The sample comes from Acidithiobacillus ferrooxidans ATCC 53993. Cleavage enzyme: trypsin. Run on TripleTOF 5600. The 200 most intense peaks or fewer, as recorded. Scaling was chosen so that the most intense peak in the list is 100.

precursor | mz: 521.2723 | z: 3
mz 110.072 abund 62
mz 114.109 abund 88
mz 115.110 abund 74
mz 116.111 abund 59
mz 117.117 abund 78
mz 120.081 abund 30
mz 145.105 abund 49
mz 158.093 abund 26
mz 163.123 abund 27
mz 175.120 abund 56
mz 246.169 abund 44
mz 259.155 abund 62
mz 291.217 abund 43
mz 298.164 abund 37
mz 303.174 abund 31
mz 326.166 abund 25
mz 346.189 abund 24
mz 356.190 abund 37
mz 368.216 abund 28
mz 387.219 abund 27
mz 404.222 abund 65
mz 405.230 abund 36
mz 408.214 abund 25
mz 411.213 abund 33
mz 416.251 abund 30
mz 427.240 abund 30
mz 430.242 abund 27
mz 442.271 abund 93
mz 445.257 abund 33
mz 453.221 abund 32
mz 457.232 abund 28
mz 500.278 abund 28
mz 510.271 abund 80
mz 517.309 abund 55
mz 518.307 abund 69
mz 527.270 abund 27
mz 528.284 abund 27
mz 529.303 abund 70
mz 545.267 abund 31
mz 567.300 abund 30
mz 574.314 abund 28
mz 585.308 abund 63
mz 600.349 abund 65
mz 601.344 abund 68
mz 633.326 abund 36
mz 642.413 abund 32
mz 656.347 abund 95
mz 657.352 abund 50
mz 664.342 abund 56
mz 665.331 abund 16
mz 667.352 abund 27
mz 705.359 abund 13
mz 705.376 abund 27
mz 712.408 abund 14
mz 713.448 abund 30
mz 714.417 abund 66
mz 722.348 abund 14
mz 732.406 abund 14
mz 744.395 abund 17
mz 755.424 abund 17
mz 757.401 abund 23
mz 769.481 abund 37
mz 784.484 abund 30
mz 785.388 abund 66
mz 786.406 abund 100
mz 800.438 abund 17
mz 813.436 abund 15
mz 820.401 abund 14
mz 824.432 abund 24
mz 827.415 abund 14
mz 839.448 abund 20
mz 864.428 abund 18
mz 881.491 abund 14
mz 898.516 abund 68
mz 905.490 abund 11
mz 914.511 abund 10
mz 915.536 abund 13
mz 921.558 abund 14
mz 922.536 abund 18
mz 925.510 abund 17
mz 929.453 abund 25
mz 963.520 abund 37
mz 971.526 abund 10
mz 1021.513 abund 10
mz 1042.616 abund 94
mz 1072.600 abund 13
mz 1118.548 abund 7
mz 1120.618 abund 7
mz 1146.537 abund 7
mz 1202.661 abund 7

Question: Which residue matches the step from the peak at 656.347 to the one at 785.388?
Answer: The distance between the peaks is 129.041, which fits the residue mass of glutamate (E), 129.043.

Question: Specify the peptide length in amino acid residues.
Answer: Number of residues: 14.

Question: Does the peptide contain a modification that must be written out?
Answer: Yes, as follows: an iTRAQ 4-plex tag on the N-terminus and oxidation on M9.

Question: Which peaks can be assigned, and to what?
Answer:
- y1, 175.120
- y4, 404.222
- y5, 517.309
- y6, 664.342
- b1, 259.155
- b3, 427.240
- b4, 528.284
- b5, 585.308
- b6, 656.347
- b7, 785.388
- y1-17, 158.093
- y5-17, 500.278
- y11-17, 1118.548
- b4-18, 510.271
- b5-18, 567.300
- reporter, 114.109
- reporter, 115.110
- reporter, 116.111
- reporter, 117.117
- b6 isotope, 657.352

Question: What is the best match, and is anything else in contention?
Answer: [iTRAQ4plex]-NPATGAEIM[Oxidation]IAASR
Probability: 0.99